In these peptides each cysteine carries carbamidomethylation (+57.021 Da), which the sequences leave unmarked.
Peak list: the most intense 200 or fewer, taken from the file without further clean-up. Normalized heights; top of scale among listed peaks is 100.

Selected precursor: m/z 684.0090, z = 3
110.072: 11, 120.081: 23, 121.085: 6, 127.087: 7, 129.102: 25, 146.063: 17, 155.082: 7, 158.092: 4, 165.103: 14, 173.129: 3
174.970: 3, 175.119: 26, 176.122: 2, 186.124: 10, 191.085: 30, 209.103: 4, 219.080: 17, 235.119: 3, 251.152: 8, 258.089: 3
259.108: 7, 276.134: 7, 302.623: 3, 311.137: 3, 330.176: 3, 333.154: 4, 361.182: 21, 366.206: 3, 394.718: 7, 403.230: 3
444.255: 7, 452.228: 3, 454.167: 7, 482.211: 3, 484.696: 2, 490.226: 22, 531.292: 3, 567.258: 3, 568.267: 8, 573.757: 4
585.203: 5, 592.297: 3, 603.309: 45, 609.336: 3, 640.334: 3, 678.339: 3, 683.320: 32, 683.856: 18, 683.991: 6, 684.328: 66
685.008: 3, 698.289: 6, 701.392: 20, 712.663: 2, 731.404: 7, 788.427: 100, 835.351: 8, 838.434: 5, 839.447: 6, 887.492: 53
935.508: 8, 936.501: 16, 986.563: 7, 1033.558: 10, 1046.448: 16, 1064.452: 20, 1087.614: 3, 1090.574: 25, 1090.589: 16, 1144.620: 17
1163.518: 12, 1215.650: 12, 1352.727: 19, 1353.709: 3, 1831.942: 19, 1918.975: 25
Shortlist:
  MSGGDHIHAGTVVGKLEGER	confident, 99%
Cleavages seen: 15 of 19 | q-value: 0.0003 | Neutral mass: 2049.005 Da
Peak identities: 788.427 is y(7) | 887.492 is y(8) | 603.309 is y(5) | 191.085 is a(2) | 175.119 is y(1) | 1918.975 is y(19) | 490.226 is y(4) | 361.182 is y(3) | 1064.452 is b(11) | 1831.942 is y(18) | 1352.727 is y(13) | 1144.620 is y(11) | 219.080 is b(2) | 1046.448 is b(11)-H2O | 1163.518 is b(12) | 110.072 is immonium H | 186.124 is GK internal | 251.152 is HI internal | 835.351 is b(8) | 394.718 is y(7) 2+ | 444.255 is y(8) 2+ | 731.404 is y(6) | 986.563 is y(9) | 698.289 is b(7) | 585.203 is b(6) | 209.103 is HA internal | 158.092 is y(1)-NH3 | 258.089 is b(3)-H2O | 640.334 is y(19) 3+ | 678.339 is parent-NH3 3+ | 482.211 is b(10) 2+ | 1087.614 is y(10) | 366.206 is y(6) 2+ | 176.122 is y(1) isotope

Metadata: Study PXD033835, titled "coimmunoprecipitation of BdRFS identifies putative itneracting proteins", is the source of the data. Sample species: Brachypodium distachyon. Recorded for this sample: material: leaf; health: healthy; extract: co-immunoprecipitation eluate, in-gel trypsin digest. The peptides come from proteins digested with trypsin. Acquisition instrument: Q Exactive HF. Note that fragments of known charge are reported as if singly charged.